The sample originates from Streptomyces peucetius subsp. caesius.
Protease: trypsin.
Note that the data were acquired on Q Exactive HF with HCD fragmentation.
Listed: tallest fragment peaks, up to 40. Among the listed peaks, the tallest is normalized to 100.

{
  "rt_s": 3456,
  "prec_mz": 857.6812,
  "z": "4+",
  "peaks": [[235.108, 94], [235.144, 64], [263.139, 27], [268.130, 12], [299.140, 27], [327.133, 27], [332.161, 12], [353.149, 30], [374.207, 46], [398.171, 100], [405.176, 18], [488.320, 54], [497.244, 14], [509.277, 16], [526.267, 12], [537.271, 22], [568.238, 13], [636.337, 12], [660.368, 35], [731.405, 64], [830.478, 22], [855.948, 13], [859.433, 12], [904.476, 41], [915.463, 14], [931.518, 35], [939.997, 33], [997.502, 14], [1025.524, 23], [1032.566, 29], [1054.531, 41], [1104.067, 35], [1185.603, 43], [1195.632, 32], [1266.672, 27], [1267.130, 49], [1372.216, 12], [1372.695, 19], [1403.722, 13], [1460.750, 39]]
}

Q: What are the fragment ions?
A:
b2	235.108
internal YV-CO	235.144
internal YV	263.139
internal YY-CO	299.140
internal YY	327.133
internal PIY	374.207
b3	398.171
y4	488.320
b4	497.244
internal PIYY	537.271
internal PIYYV	636.337
y6	660.368
y7	731.405
y8	830.478
y16^2	855.948
y17^2	904.476
y9	931.518
y18^2	939.997
y19^2	997.502
y10	1032.566
y20^2	1054.531
y21^2	1104.067
y22^2	1185.603
y11	1195.632
y12	1266.672
y23^2	1267.130
y13	1403.722
y14	1460.750

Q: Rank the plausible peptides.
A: AYYVSTPIYYVNDAPHLGHAYTTVAGDVLTR (prob. 0.99)

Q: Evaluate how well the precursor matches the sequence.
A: Compared with the calculated m/z (857.6794), the error amounts to +2.1 ppm.

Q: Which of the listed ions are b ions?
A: b2, b3 and b4.

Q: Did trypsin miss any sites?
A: Zero missed sites.